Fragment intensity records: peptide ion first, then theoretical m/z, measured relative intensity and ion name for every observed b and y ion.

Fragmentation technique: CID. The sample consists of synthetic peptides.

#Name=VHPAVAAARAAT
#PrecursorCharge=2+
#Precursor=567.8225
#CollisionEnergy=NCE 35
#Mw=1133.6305
Product m/z  Abundance  Annotation
237.13  35  b2
288.17  11  b6++
405.22  2  b4
418.24  1  y4
437.26  1  b9++
449.76  11  y10++
472.77  14  b10++
489.28  3  y5
504.29  4  b5
508.29  49  b11++
518.29  5  y11++
560.32  6  y6
575.33  2  b6
631.35  7  y7
646.37  1  b7
717.40  1  b8
730.42  4  y8
801.46  2  y9
873.51  1  b9
898.51  100  y10
1015.58  3  b11
//

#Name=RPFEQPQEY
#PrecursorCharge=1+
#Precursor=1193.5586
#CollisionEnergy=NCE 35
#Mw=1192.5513
Product m/z  Abundance  Annotation
401.23  2  b3
439.18  1  y3
530.27  43  b4
536.24  15  y4
658.33  23  b5
755.38  3  b6
883.44  12  b7
1012.48  100  b8
1037.46  11  y8
//

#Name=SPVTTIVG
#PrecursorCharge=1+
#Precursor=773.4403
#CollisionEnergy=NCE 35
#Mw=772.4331
Product m/z  Abundance  Annotation
284.16  2  b3
385.21  6  b4
486.26  9  b5
490.29  2  y5
599.34  92  b6
698.41  100  b7
//

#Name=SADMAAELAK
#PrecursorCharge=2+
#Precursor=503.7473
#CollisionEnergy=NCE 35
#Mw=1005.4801
Product m/z  Abundance  Annotation
147.11  1  y1
159.08  12  b2
218.15  4  y2
274.10  23  b3
331.23  8  y3
367.20  2  y7++
405.14  18  b4
424.71  15  y8++
460.28  22  y4
476.18  48  b5
531.31  48  y5
547.22  8  b6
602.35  62  y6
676.26  9  b7
733.39  30  y7
789.34  7  b8
848.42  100  y8
860.38  14  b9
//

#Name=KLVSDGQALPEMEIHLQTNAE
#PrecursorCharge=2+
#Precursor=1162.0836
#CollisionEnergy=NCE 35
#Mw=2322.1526
Product m/z  Abundance  Annotation
543.31  17  b5
562.25  4  y5
600.34  2  b6
657.80  1  y11++
675.33  3  y6
699.85  1  b13++
728.39  8  b7
799.43  13  b8
812.39  18  y7
824.92  3  b15++
881.46  7  b16++
912.51  86  b9
925.47  12  y8
945.49  19  b17++
996.02  5  b18++
1009.57  2  b10
1041.49  2  y19++
1053.04  21  b19++
1054.52  10  y9
1088.56  44  b20++
1098.04  4  y20++
1138.61  7  b11
1185.56  6  y10
1269.65  6  b12
1314.60  2  y11
1398.69  9  b13
1411.65  100  y12
1511.78  16  b14
1524.74  15  y13
1595.77  8  y14
1648.84  10  b15
1761.92  11  b16
1780.85  18  y16
1889.98  1  b17
1895.88  1  y17
1982.91  3  y18
//

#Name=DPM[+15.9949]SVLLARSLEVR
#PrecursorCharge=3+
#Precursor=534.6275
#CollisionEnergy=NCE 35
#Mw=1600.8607
Product m/z  Abundance  Annotation
175.12  2  y1
202.12  4  y3++
213.09  4  b2
274.19  33  y2
360.12  8  b3
380.23  6  y6++
403.23  4  y3
415.75  24  y7++
447.15  10  b4
472.29  37  y8++
500.27  14  b9++
516.31  59  y4
528.83  80  y9++
543.78  16  b10++
546.22  4  b5
578.36  41  y10++
600.33  18  b11++
603.35  8  y5
621.88  100  y11++
659.31  12  b6
664.85  12  b12++
695.40  53  y12++
714.38  4  b13++
743.92  4  y13++
772.39  4  b7
//

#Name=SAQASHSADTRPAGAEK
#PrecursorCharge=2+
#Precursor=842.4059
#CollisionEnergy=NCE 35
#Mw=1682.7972
Product m/z  Abundance  Annotation
358.17  1  b4
404.21  3  y4
445.20  2  b5
572.30  14  y6
582.26  7  b6
620.31  5  y12++
663.82  5  y13++
669.30  13  b7
699.34  11  y14++
704.83  3  b15++
728.40  5  y7
740.33  5  b8
763.37  5  y15++
769.35  24  b16++
798.89  2  y16++
829.45  100  y8
855.36  57  b9
944.48  8  y9
956.41  3  b10
1015.52  12  y10
1102.55  24  y11
1112.51  14  b11
1239.61  17  y12
1280.60  1  b13
1326.64  6  y13
1337.62  1  b14
1397.68  4  y14
//

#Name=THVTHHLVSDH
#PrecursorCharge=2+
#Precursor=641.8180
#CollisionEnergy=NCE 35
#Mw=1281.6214
Product m/z  Abundance  Annotation
239.11  33  b2
338.18  21  b3
358.14  25  y3
413.72  29  b7++
439.23  8  b4
457.20  42  y4
463.25  21  b8++
506.77  17  b9++
522.76  17  y9++
564.28  33  b10++
570.29  33  y5
576.29  17  b5
591.29  29  y10++
707.35  17  y6
713.35  21  b6
826.43  38  b7
844.41  4  y7
925.50  29  b8
945.45  100  y8
1044.52  54  y9
1127.56  67  b10
//

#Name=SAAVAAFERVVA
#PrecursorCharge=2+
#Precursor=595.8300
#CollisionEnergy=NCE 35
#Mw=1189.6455
Product m/z  Abundance  Annotation
189.12  5  y2
329.18  1  b4
400.22  2  b5
444.29  2  y4
452.24  16  b9++
471.26  3  b6
501.77  41  b10++
551.31  100  b11++
573.34  5  y5
618.32  2  b7
720.40  5  y6
747.37  2  b8
791.44  4  y7
862.48  4  y8
903.47  5  b9
1002.54  49  b10
//

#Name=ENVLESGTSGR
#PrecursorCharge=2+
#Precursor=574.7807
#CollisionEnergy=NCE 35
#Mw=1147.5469
Product m/z  Abundance  Annotation
232.14  4  y2
244.09  8  b2
319.17  13  y3
343.16  17  b3
403.70  2  y8++
420.22  9  y4
453.24  4  y9++
456.25  9  b4
477.24  34  y5
564.27  100  y6
585.29  6  b5
672.32  5  b6
693.32  83  y7
729.34  1  b7
806.40  58  y8
830.39  2  b8
905.47  13  y9
917.42  1  b9
//

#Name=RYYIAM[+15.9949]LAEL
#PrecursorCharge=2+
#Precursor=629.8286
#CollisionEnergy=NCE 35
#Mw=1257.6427
Product m/z  Abundance  Annotation
261.14  5  y2
332.18  2  y3
407.70  2  b6++
445.27  4  y4
464.24  13  b7++
483.24  3  b3
499.76  42  b8++
564.28  100  b9++
592.30  5  y5
596.32  8  b4
663.34  4  y6
667.36  6  b5
776.42  2  y7
814.39  11  b6
927.48  12  b7
998.51  34  b8
1127.56  8  b9
//